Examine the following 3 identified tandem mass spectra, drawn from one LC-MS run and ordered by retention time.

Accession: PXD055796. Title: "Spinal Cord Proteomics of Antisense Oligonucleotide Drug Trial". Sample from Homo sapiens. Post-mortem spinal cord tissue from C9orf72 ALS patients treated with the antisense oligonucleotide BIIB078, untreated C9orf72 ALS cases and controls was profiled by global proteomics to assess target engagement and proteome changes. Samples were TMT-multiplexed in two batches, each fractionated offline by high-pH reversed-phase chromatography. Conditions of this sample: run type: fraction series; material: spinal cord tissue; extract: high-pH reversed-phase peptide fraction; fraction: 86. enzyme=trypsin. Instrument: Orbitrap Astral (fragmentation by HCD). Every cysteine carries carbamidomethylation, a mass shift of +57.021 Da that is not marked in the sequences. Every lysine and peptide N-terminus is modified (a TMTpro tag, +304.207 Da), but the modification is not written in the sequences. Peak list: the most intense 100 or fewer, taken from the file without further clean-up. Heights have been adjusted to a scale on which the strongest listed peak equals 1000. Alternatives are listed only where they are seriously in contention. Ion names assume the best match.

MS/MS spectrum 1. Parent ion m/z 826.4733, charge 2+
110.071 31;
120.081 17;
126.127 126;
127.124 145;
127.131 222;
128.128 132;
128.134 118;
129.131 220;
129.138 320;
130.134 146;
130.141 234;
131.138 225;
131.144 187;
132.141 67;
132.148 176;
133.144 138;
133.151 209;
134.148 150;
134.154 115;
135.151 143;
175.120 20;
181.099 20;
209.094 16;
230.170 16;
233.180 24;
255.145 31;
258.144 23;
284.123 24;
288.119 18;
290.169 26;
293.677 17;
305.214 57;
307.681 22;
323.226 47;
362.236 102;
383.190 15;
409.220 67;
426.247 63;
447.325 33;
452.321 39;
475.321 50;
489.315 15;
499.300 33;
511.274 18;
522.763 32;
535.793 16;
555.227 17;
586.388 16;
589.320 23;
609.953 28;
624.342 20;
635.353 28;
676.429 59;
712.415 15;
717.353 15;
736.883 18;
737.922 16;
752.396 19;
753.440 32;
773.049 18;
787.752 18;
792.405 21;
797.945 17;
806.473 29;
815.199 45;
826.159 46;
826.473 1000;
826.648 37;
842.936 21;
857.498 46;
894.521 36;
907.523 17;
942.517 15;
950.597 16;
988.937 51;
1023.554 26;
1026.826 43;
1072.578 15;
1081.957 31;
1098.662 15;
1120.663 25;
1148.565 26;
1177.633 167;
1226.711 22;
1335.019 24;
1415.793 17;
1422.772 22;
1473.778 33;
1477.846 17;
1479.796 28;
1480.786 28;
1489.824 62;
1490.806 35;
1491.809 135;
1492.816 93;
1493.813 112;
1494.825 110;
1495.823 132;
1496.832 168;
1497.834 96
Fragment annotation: 175.120 (y1), 426.247 (y4), 894.521 (y9), 1023.554 (y10), 1177.633 (y12), 589.320 (y12++), 362.236 (b1), 475.321 (b2), 857.498 (b6), 1098.662 (b9), 1226.711 (b10), 1477.846 (b13), 255.145 (y2-NH3), 409.220 (y4-NH3), 447.325 (a2), 826.473 (prec++), 284.123 (int PGE), 305.214 (intact tag), 126.127 (tag reporter), 127.124 (tag reporter), 127.131 (tag reporter), 128.128 (tag reporter), 128.134 (tag reporter), 129.131 (tag reporter), 129.138 (tag reporter), 130.134 (tag reporter), 130.141 (tag reporter), 131.138 (tag reporter), 131.144 (tag reporter), 132.141 (tag reporter), 132.148 (tag reporter), 133.144 (tag reporter), 133.151 (tag reporter), 134.148 (tag reporter), 134.154 (tag reporter), 135.151 (tag reporter)
Shortlist: {"GLPGEVLGAQPGPR": "99%"}
Precursor error: -3.5 ppm; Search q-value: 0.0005; Precursor neutral mass: 1650.932 Da; Residues the ladder does not order: P3-G4, L7-A9, P11-P13

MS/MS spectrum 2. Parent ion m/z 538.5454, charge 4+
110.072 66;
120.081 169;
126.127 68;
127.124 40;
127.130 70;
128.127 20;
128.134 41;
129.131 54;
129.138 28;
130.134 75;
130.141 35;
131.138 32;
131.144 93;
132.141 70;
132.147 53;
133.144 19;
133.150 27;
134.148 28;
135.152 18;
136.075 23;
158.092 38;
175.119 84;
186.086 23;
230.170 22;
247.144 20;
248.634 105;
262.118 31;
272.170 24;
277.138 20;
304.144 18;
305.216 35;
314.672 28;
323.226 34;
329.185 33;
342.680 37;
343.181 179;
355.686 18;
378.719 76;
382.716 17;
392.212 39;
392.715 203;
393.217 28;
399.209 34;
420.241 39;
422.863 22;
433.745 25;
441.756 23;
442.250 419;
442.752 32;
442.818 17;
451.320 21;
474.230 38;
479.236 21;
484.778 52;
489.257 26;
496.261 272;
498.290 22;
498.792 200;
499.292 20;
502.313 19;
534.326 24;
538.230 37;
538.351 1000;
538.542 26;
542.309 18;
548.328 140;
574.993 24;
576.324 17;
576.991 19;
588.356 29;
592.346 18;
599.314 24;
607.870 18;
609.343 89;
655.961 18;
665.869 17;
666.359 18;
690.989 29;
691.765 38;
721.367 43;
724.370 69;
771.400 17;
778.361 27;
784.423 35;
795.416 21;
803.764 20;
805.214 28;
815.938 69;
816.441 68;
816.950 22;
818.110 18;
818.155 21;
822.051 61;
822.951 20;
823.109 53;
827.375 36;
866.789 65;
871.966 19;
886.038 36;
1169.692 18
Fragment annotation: 175.119 (y1), 399.209 (y3), 496.261 (y4), 248.634 (y4++), 609.343 (y5), 724.370 (y6), 795.416 (y7), 420.241 (b1), 314.672 (b3++), 343.181 (b4++), 784.423 (b5), 392.715 (b5++), 442.250 (b6++), 498.792 (b7++), 548.328 (b8++), 158.092 (y1-NH3), 479.236 (y4-NH3), 538.542 (prec++++), 186.086 (int NA), 247.144 (int VF), 262.118 (int FN), 110.072 (immonium H), 120.081 (immonium F), 305.216 (intact tag), 126.127 (tag reporter), 127.124 (tag reporter), 127.130 (tag reporter), 128.127 (tag reporter), 128.134 (tag reporter), 129.131 (tag reporter), 129.138 (tag reporter), 130.134 (tag reporter), 130.141 (tag reporter), 131.138 (tag reporter), 131.144 (tag reporter), 132.141 (tag reporter), 132.147 (tag reporter), 133.144 (tag reporter), 133.150 (tag reporter), 134.148 (tag reporter), 135.152 (tag reporter), 393.217 (b5++ isotope), 442.752 (b6++ isotope), 499.292 (b7++ isotope)
Shortlist: {"DAHGVVIVFNADIPSHR": "99%"}
Precursor error: -1.5 ppm; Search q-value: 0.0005; Precursor neutral mass: 2150.152 Da; Residues the ladder does not order: A2-H3, F9-N10, S15-H16

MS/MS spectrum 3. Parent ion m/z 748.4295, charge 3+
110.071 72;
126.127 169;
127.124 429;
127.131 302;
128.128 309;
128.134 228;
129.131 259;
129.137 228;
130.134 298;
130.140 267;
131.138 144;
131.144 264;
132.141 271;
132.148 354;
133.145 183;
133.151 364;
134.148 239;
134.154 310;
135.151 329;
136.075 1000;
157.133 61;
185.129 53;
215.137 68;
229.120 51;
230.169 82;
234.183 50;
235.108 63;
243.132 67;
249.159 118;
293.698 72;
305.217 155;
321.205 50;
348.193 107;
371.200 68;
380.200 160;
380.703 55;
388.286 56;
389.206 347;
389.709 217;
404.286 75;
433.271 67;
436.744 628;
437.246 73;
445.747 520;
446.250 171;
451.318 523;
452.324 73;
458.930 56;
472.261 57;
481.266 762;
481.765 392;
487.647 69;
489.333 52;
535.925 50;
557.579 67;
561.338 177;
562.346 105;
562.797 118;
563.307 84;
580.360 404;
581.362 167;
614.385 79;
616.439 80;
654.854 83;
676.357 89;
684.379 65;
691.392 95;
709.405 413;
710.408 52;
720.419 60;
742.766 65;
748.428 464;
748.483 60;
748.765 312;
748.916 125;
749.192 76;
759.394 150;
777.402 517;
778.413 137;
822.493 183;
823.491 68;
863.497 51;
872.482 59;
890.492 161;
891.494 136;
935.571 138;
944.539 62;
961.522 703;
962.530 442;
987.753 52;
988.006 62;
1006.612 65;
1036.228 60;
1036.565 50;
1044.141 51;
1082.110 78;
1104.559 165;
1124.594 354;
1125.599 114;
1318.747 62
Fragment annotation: 451.318 (y1), 580.360 (y2), 709.405 (y3), 822.493 (y4), 935.571 (y5), 1006.612 (y6), 433.271 (b1), 561.338 (b3), 676.357 (b4), 777.402 (b5), 890.492 (b6), 961.522 (b7), 1124.594 (b8), 691.392 (y3-H2O), 759.394 (b5-H2O), 872.482 (b6-H2O), 742.766 (prec-NH3+++), 748.428 (prec+++), 157.133 (int LA-CO), 185.129 (int LA), 215.137 (int TL), 235.108 (int AY), 243.132 (int LE), 348.193 (int LAY), 136.075 (immonium Y), 126.127 (tag reporter), 127.124 (tag reporter), 127.131 (tag reporter), 128.128 (tag reporter), 128.134 (tag reporter), 129.131 (tag reporter), 129.137 (tag reporter), 130.134 (tag reporter), 130.140 (tag reporter), 131.138 (tag reporter), 131.144 (tag reporter), 132.141 (tag reporter), 132.148 (tag reporter), 133.145 (tag reporter), 133.151 (tag reporter), 134.148 (tag reporter), 134.154 (tag reporter), 135.151 (tag reporter), 452.324 (y1 isotope), 562.346 (b3 isotope), 581.362 (y2 isotope), 710.408 (y3 isotope), 748.765 (prec+++ isotope), 823.491 (y4 isotope), 891.494 (b6 isotope), 962.530 (b7 isotope), 1125.599 (b8 isotope)
Shortlist: {"QGADTLAYIALLEEK": "99%"}
Precursor error: -1.7 ppm; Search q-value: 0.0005; Precursor neutral mass: 2242.267 Da; Residues the ladder does not order: G2-A3